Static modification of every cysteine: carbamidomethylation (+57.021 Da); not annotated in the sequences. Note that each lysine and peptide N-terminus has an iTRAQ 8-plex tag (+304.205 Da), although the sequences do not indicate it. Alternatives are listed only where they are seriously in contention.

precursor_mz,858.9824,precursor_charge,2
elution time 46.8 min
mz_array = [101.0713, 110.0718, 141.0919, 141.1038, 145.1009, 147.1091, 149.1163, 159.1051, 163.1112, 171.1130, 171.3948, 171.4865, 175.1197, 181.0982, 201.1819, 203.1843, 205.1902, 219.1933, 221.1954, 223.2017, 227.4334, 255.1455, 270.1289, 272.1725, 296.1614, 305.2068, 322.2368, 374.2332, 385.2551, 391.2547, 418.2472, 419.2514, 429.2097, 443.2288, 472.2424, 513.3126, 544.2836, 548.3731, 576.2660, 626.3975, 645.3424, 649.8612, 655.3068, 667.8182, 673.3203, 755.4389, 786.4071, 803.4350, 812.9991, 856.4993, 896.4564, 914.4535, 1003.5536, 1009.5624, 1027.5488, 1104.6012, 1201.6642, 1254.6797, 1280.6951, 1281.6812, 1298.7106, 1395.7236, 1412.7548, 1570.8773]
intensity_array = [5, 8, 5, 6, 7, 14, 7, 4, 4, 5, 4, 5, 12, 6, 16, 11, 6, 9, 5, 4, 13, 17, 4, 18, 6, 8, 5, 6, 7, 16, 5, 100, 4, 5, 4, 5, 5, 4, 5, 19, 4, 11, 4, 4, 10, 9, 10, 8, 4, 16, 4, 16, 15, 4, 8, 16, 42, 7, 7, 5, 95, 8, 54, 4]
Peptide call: NPPTFTELQLPR - 99%
PTMs: only the fixed ones
Chemical formula: C71[13C]7H125N20[15N]O22
Share of listed intensity explained: 56%
Backbone bonds with an ion: 10 of 11
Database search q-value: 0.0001
Protein: 2',5'-phosphodiesterase 12 (PDE12, A0A452EK59)
Taxon: Capra hircus
Order not shown by the fragments: F5-T6
Fragment ions: 101.0713 -> imm Q; 175.1197 -> y1; 255.1455 -> y2-17; 272.1725 -> y2; 296.1614 -> internal PPT; 385.2551 -> y3; 391.2547 -> a1; 419.2514 -> b1; 443.2288 -> internal PPTF; 472.2424 -> internal TELQ; 513.3126 -> y4; 576.2660 -> internal PTFTE; 626.3975 -> y5; 649.8612 -> y11^2; 673.3203 -> internal PPTFTE; 755.4389 -> y6; 1003.5536 -> y8; 1104.6012 -> y9; 1201.6642 -> y10; 1280.6951 -> y11-18; 1281.6812 -> y11-17; 1298.7106 -> y11

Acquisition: The sample analysed here came from Capra hircus. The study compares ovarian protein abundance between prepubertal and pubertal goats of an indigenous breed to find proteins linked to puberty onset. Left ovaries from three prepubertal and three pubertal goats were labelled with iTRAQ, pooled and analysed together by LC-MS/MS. Recorded for this sample: strain: Anhui white goat; material: ovary; itraq mix: prepubertal and pubertal ovaries. The sample was digested using trypsin. Instrument of acquisition: Q Exactive HF.